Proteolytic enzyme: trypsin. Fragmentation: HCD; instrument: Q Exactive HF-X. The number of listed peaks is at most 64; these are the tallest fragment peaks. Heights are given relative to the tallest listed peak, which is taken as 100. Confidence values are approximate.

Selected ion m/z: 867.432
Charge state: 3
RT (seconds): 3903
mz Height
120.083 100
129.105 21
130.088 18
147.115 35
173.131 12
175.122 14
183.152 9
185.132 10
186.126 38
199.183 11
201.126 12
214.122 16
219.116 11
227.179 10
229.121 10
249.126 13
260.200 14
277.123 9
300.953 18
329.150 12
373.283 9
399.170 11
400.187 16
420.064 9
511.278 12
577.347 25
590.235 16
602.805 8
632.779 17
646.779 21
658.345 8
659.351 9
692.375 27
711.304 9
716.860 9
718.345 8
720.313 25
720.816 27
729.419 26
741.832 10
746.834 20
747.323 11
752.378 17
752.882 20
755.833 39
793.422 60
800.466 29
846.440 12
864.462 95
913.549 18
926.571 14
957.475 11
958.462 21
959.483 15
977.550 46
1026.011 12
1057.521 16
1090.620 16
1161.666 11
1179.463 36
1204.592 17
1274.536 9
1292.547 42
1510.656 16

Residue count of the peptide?
23 residues in total.

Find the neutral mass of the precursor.
2599.274 Da, the result of (m/z minus 1.00728) times 3.

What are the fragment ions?
- 120.083: immonium F
- 129.105: y1-H2O
- 130.088: y1-NH3
- 147.115: y1
- 185.132: int(AL)
- 199.183: int(LL-CO)
- 201.126: int(DI-CO)
- 219.116: int(FA)
- 227.179: int(LL)
- 229.121: int(DI)
- 260.200: y2
- 373.283: y3
- 577.347: y5
- 590.235: b10++
- 646.779: b11++
- 692.375: y6
- 711.304: b12-H2O++
- 720.313: b12++
- 720.816: b12++ 13C
- 729.419: y7-CH4SO
- 746.834: b13-H2O++
- 747.323: b13-NH3++
- 755.833: b13++
- 793.422: y7
- 800.466: y8-CH4SO
- 864.462: y8
- 913.549: y9-CH4SO
- 977.550: y9
- 1161.666: y11
- 1179.463: b10
- 1274.536: b11-H2O
- 1292.547: b11
- 1510.656: b13

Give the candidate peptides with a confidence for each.
1. DKVDQM[Oxidation]TDDDIFALLATDGM[Oxidation]LIK (prob. 0.99)

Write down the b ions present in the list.
b10, b11, b12 and b13.

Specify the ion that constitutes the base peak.
Assignment for m/z 120.083: immonium F, i.e. the immonium ion of phenylalanine.